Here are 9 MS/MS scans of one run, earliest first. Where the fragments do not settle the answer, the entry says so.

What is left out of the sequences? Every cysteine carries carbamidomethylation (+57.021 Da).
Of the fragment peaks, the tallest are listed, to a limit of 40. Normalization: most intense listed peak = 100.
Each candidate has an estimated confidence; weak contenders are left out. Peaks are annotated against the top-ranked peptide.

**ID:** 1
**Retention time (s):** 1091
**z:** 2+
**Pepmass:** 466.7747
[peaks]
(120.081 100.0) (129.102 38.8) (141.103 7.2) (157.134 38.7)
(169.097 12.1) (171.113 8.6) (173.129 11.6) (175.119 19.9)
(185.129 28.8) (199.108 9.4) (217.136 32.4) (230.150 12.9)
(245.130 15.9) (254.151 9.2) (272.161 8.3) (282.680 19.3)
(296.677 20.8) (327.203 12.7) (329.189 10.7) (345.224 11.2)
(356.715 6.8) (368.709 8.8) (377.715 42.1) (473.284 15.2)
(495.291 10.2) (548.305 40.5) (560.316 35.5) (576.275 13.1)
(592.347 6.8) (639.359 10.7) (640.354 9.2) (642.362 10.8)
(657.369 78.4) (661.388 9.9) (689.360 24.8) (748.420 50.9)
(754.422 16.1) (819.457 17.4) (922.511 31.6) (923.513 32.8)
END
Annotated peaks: y6 = 548.31, y7 +I = 661.39, y8 +S = 748.42, y9 +A = 819.46, b2 +LA = 185.13, b3 +S = 272.16, y1-H2O = 129.10, b3-H2O = 254.15, a2 = 157.13
Call: LASIGSSVAK - highly likely
Bond coverage: 4 of 9; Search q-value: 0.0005; Cleavage: one end was not made by the enzyme

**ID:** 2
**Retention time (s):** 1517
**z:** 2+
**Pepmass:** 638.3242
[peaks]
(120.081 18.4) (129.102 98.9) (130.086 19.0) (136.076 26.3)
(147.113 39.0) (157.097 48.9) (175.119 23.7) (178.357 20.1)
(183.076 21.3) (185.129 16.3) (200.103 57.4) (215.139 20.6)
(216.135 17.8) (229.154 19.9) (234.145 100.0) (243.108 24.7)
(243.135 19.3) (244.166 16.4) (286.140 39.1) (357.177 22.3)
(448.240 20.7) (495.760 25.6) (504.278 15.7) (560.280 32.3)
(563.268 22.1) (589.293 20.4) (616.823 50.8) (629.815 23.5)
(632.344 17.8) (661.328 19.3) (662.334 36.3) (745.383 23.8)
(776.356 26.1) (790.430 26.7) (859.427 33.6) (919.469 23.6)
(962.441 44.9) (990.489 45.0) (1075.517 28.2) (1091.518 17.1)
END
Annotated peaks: y1 +K = 147.11, y2 +S = 234.15, y4 +VD = 448.24, y5 +D = 563.27, y6 +V = 662.33, y7 +K = 790.43, y8 +E = 919.47, y9^2 +A = 495.76, y10^2 +E = 560.28, b1 +[Carbamyl]-L = 157.10, b2 +E = 286.14, b3 +A = 357.18, y1-NH3 = 130.09, y2-H2O = 216.14, a1 = 129.10, precursor-NH3^2 = 629.82
Call: [Carbamyl]-LEAEKVDVDSK - highly likely
Bond coverage: 9 of 10; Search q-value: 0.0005

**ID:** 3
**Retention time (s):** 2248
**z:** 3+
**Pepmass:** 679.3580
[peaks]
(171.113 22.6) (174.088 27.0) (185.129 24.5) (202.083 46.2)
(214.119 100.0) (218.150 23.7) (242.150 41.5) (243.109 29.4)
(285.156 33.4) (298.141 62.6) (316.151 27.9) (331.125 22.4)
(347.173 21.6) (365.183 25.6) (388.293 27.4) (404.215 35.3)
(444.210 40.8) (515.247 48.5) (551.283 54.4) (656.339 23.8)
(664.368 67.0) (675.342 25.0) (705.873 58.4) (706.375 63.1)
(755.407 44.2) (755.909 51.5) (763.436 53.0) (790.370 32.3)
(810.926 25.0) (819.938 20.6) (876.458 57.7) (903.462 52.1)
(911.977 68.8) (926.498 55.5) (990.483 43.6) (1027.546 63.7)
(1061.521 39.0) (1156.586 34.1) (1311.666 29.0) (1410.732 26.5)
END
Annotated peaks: y3 +LKK = 388.29, y10 = 1311.67, y10^2 = 656.34, y11 +V = 1410.73, y11^2 = 705.87, y12^2 +V = 755.41, y14^2 +NQ = 876.46, y15^2 +A = 911.98, b2 +[Carbamyl]-AV = 214.12, b3 +A = 285.16, y13-NH3^2 = 810.93, y15-NH3^2 = 903.46, y11^2 M+1 = 706.38, y12^2 M+1 = 755.91
Call: [Carbamyl]-AVANQVVDNYYRPDLKK - less likely

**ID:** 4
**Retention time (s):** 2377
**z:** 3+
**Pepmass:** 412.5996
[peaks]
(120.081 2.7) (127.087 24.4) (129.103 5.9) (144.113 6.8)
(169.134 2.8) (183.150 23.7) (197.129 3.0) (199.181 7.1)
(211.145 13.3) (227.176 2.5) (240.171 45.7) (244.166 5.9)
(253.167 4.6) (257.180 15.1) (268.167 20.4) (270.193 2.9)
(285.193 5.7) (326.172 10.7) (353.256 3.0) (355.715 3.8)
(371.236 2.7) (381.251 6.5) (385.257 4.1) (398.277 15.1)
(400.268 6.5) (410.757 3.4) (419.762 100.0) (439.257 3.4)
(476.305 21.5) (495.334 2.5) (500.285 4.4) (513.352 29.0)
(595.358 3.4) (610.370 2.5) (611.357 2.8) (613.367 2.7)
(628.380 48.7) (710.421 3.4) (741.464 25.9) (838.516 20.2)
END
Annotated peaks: y2 +PK = 244.17, y3 +R = 400.27, y4 +L = 513.35, y4^2 = 257.18, y5 +D = 628.38, y6 +L = 741.46, y6^2 = 371.24, y7 +P = 838.52, y7^2 = 419.76, y8^2 +L = 476.31, b2 +K[Carbamyl]L = 285.19, b3 +L = 398.28, b4 +P = 495.33, y1-H2O = 129.10, y5-H2O = 610.37, y5-NH3 = 611.36, y7-H2O^2 = 410.76, b2-NH3 = 268.17, b3-NH3 = 381.25, a1 = 144.11, int. LP-CO = 183.15, int. LL-CO = 199.18, int. LP = 211.15, int. LL = 227.18, int. LR = 270.19, int. PLD = 326.17, int. LPLD = 439.26, int. PLDLR = 595.36
Call: K[Carbamyl]LLPLDLRPK - about even; [Carbamyl]-KLLPLDLRPK - about even
The peaks do not settle the modification site.

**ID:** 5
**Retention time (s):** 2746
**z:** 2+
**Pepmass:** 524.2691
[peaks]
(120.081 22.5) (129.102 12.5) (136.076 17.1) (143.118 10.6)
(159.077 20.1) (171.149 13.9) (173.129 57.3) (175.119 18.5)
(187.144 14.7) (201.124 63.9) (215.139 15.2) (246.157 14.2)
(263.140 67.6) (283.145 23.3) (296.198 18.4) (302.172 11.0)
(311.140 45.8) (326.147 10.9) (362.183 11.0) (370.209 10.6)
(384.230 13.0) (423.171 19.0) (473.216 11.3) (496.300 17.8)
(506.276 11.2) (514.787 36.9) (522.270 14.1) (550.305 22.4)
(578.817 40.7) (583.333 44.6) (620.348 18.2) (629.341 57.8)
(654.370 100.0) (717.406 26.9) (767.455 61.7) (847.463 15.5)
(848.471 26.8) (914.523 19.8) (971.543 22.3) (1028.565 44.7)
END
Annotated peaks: y2 +PF = 263.14, y3 +C = 423.17, b3 +IQQ = 370.21, imm. F = 120.08
Call: IQQVGVCPF - about even

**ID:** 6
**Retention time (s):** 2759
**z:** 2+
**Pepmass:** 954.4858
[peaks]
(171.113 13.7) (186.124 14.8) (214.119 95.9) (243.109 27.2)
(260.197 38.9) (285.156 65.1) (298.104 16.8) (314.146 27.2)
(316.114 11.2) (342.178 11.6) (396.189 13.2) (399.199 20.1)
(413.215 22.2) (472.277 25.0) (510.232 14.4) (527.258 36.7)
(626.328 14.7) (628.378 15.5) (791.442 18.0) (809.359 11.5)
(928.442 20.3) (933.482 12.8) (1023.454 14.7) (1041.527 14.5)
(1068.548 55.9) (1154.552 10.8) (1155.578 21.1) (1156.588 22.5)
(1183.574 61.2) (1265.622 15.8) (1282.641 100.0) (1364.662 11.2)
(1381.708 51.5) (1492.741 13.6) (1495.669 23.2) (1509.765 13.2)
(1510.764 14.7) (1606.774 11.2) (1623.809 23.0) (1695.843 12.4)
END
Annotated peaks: y2 +LK = 260.20, y4 +PD = 472.28, y5 +R = 628.38, y6 +Y = 791.44, y8 +NY = 1068.55, y9 +D = 1183.57, y10 +V = 1282.64, y11 +V = 1381.71, y12 +Q = 1509.77, y13 +N = 1623.81, b2 +[Carbamyl]-AV = 214.12, b3 +A = 285.16, b4 +N = 399.20, b5 +Q = 527.26, b6 +V = 626.33, y10-NH3 = 1265.62, y12-NH3 = 1492.74, y13-NH3 = 1606.77, b5-NH3 = 510.23, a2 = 186.12, int. VA = 171.11, int. NQ = 243.11, int. ANQ = 314.15, int. NQV = 342.18, int. VANQ = 413.22, y12 M+1 = 1510.76
Call: [Carbamyl]-AVANQVVDNYYRPDLK - highly likely
Bond coverage: 11 of 15; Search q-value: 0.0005

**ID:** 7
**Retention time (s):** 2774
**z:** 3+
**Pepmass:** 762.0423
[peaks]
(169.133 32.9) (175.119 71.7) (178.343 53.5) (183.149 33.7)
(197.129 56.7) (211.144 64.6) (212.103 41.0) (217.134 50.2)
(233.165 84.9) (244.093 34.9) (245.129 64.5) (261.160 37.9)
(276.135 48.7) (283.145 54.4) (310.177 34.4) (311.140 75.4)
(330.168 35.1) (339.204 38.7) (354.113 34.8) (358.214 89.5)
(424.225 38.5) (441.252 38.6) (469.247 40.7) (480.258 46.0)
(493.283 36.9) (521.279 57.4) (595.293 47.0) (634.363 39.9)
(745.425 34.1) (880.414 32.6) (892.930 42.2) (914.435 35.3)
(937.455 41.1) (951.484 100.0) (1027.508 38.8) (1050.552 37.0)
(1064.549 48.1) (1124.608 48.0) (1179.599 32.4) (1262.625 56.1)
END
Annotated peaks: y2 +YK = 310.18, y15^2 = 914.44, b2 +VP = 197.13, a2 = 169.13
Call: VPFISEDIALECEGKDK[Carbamyl]YK - less likely; VPFISEDIALECEGK[Carbamyl]DKYK - less likely
The peaks do not settle the modification site.

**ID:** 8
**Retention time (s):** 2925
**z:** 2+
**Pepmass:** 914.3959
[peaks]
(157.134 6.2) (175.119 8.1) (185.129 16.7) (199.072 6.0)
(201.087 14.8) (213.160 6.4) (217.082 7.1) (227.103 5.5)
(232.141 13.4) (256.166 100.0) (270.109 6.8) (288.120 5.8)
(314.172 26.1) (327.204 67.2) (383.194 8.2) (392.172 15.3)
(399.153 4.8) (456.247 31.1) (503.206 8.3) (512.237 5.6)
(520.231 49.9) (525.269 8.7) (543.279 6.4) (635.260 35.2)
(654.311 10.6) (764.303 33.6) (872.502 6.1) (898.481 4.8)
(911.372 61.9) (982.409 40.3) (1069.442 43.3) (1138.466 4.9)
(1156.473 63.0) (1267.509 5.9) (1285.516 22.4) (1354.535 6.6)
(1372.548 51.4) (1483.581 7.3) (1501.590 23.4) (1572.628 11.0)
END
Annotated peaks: y1 +R = 175.12, y2 +G = 232.14, y3 +C = 392.17, y4 +Q = 520.23, y5 +D = 635.26, y6 +E = 764.30, y7 +F = 911.37, y8 +A = 982.41, y9 +S = 1069.44, y10 +S = 1156.47, y11 +E = 1285.52, y12 +S = 1372.55, y13 +E = 1501.59, y14 +A = 1572.63, b2 +[Carbamyl]-VL = 256.17, b3 +A = 327.20, b4 +E = 456.25, b5 +S = 543.28, y4-NH3 = 503.21, y10-H2O = 1138.47, y11-H2O = 1267.51, y12-H2O = 1354.54, y13-H2O = 1483.58, b5-H2O = 525.27, b6-H2O = 654.31, int. LA-CO = 157.13, int. LA = 185.13, int. ES-H2O = 199.07, int. AE = 201.09, int. ES = 217.08, int. AES-H2O = 270.11, int. AES = 288.12, int. LAE = 314.17
Call: [Carbamyl]-VLAESESSAFEDQCGR - highly likely
Bond coverage: 14 of 15; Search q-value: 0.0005

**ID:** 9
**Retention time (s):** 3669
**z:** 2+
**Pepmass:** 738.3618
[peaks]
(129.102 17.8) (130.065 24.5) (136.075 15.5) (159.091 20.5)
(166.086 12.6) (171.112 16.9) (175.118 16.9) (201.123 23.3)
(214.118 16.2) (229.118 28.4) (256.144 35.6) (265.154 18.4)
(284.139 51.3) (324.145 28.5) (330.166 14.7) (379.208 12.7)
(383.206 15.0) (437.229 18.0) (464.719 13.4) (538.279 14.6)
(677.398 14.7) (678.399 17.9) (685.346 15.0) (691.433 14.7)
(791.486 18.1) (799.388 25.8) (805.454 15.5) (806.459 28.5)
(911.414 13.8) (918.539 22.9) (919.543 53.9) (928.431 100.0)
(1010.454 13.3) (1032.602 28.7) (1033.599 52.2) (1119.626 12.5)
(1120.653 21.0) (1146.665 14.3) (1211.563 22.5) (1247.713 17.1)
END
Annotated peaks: y1 +F = 166.09, y2 +V = 265.15, b2 +HW = 324.15, b3 +I = 437.23, b4 +T = 538.28, b5 +F = 685.35, b6 +N = 799.39, b7 +E = 928.43, b7^2 = 464.72, b9 +PW = 1211.56, int. PWV = 383.21, imm. W = 159.09
Call: HWITFNEPWVF - almost certain
Bond coverage: 8 of 10; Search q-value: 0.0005; Cleavage: one end was not made by the enzyme

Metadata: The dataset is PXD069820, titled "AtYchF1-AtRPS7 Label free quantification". Sample: Arabidopsis thaliana. Conditions of this sample: material: whole seedlings; time: 11 days old. The digesting enzyme was trypsin. MS/MS on Orbitrap Fusion Lumos, fragmentation by HCD.